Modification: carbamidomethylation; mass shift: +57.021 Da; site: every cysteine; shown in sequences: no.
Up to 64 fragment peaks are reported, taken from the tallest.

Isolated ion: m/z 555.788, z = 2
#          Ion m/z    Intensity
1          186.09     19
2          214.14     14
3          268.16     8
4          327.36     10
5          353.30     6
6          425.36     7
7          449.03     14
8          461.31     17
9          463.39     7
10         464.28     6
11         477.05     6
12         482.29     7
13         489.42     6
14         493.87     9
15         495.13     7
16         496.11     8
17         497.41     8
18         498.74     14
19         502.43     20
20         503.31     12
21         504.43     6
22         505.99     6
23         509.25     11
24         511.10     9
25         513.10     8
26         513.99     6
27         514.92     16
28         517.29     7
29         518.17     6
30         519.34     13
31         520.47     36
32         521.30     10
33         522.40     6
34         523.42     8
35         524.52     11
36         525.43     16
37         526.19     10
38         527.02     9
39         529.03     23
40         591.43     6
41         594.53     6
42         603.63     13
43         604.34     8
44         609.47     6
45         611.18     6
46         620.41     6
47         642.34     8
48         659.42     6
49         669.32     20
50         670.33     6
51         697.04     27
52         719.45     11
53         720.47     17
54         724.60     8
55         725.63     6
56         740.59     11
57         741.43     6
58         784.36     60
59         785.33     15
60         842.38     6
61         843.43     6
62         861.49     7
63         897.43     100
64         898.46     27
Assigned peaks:
897.43  y7
784.36  y6
898.46  y7 13C
669.32  y5
186.09  a2
785.33  y6 13C
214.14  b2
498.74  y8^2
509.25  y4
268.16  y2
670.33  y5 13C
843.43  b7
Peptide call: NVIDCQLSR[+6.0201] (confidence 99%)
Modifications: a heavy SILAC label on R9 | Chemical formula: C38[13C]6H77N15O16S | Theoretical neutral mass: 1109.5595 Da | Share of listed intensity explained: 37% | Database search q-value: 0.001 | Protein: Rapamycin-insensitive companion of mTOR (RICTOR, Q6R327) | Taxon: Homo sapiens | Neutral mass: 1109.561 Da | Order taken from the database: Q6-L7, S8-R9

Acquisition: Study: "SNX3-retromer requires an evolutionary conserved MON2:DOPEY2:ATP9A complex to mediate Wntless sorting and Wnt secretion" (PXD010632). In terms of species, the sample is from Homo sapiens. Recorded for this sample: strain: RPE-1; material: cell lysate; extract: GFP nanotrap immunoprecipitation; silac channels: GFP (light), GFP-SNX3 (medium), GFP-SNX12 (heavy). The protease here was trypsin. Setup: LTQ Orbitrap Velos, CID. The fragment scans are low resolution (about ±0.5 m/z).